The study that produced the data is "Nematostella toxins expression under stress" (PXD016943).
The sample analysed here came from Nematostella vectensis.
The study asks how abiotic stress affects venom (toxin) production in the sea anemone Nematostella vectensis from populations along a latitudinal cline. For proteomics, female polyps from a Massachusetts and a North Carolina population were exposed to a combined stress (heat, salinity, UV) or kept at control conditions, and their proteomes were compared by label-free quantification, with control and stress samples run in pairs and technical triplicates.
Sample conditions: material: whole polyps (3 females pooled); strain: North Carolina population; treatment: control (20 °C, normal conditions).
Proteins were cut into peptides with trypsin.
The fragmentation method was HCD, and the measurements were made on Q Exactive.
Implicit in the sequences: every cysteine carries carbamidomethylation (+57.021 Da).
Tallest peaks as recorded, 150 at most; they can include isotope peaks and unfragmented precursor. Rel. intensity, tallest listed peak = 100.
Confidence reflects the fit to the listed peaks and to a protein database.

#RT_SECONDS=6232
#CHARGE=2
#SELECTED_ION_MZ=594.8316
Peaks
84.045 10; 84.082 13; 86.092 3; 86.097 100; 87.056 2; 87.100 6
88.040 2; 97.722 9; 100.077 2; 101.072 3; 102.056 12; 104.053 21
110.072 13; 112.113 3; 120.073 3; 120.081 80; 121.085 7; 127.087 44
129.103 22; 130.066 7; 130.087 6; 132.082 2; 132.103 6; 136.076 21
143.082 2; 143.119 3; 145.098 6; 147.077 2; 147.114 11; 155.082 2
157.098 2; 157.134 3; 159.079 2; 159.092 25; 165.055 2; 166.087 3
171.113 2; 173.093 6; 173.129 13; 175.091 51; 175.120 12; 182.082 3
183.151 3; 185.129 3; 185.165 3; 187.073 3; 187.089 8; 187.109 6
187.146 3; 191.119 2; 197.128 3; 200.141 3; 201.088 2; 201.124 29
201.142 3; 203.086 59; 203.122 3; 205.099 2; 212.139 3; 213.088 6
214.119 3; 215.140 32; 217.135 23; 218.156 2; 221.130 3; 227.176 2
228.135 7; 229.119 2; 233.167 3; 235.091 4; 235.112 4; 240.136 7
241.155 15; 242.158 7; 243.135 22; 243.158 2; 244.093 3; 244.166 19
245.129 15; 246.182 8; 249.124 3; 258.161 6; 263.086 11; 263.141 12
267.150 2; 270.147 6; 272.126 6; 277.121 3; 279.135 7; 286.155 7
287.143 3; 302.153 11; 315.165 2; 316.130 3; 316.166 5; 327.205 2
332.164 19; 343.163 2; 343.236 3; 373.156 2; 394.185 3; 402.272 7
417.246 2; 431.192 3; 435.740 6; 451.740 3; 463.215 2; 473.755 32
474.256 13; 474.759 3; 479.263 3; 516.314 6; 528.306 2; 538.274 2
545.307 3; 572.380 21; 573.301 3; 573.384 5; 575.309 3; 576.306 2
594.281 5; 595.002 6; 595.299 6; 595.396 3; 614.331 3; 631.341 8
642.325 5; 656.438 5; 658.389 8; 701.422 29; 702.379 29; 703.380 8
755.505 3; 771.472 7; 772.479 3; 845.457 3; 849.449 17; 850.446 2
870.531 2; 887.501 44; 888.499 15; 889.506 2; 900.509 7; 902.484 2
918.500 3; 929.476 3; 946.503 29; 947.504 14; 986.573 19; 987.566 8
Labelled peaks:
m/z 147.114: y1
m/z 246.182: y2
m/z 402.272: y4
m/z 572.380: y6
m/z 701.422: y7
m/z 887.501: y8
m/z 986.573: y9
m/z 203.086: b2
m/z 302.153: b3
m/z 129.103: y1-H2O
m/z 130.087: y1-NH3
m/z 435.740: y8-NH3++
m/z 175.091: a2
m/z 228.135: GLG internal
m/z 327.205: GLGV internal
m/z 84.045: imm. E-H2O
m/z 84.082: imm. K-NH3
m/z 86.097: imm. L/I
m/z 102.056: imm. E
m/z 104.053: imm. M
m/z 159.092: imm. W
m/z 87.100: imm. L/I iso1
m/z 573.384: y6 iso1
m/z 888.499: y8 iso1
m/z 889.506: y8 iso2
Candidate sequences:
- AMVWEGLGVVK, probability 99%
Share of listed intensity explained: 36%
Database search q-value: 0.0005
Taxon: Nematostella vectensis
Specificity: one end was not made by the enzyme